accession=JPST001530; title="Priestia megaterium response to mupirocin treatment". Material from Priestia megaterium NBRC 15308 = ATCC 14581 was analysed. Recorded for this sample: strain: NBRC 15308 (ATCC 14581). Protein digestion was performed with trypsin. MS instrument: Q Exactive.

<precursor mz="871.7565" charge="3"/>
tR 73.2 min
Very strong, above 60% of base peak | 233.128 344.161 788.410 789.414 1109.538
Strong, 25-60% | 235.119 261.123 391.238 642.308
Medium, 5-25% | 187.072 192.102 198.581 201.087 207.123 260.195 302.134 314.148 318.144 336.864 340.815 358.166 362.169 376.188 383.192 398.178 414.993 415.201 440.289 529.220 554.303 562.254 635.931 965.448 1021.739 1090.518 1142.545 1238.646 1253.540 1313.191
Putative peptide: APYTAELDASDIEKGTYPHYMLK (60%); alternatively something unlisted (40%)
Precursor neutral mass: 2612.248 Da
Ions assigned:
260.195 y2
302.134 int TAE
314.148 b3-18
344.161 int PYT-18
362.169 int PYT
391.238 y3
398.178 int YPH
415.201 b4-18
529.220 int PHYM
554.303 y4
642.308 int PHYML
788.410 y6
1109.538 y9